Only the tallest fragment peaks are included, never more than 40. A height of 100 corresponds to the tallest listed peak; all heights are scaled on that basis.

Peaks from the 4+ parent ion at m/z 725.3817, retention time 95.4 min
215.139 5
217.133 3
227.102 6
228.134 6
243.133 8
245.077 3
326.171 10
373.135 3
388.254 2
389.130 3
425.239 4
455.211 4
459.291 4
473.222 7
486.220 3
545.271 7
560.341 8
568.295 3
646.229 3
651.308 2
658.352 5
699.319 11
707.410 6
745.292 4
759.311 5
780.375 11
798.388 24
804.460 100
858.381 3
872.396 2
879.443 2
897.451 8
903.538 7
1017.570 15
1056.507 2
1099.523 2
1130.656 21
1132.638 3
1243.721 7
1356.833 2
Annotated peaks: 388.254 -> y3 +QIK; 459.291 -> y4 +A; 560.341 -> y5 +T; 707.410 -> y6 +F; 804.460 -> y7 +P; 903.538 -> y8 +V; 1017.570 -> y9 +N; 1130.656 -> y10 +I; 1243.721 -> y11 +I; 1356.833 -> y12 +L; 243.133 -> b2 +LE; 473.222 -> b4 +TE; 699.319 -> b6 +PE; 798.388 -> b7 +V; 897.451 -> b8 +V; 1099.523 -> b10 +SD; 326.171 -> b3-18; 455.211 -> b4-18; 780.375 -> b7-18; 879.443 -> b8-18; 215.139 -> a2; 227.102 -> internal EP; 228.134 -> internal IN; 245.077 -> internal DE; 373.135 -> internal DEQ; 389.130 -> internal SDAD; 425.239 -> internal PEVV; 486.220 -> internal DEQL; 545.271 -> internal PFTAQ; 658.352 -> internal PFTAQI
Peptide matches:
#1 LETEPEVVSDADEQLIINVPFTAQIK (prob. 0.99)
PTMs: none
Matched intensity: 91%
Bonds covered: 16 of 25
Source protein: PITH domain-containing protein (SMACR_06742, A0A8S8ZSE7)
Precursor neutral mass: 2897.498 Da

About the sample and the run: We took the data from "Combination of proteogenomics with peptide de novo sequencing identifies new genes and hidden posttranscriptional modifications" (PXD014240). The sample was taken from Sordaria macrospora. Sample details: strain: R19027 (wild type); genotype: wild type; genome: PRJNA391581; material: mycelium; time: 7 days; medium: BMM liquid medium; method: trypsin digestion, pH 8. Enzyme used for proteolysis: trypsin.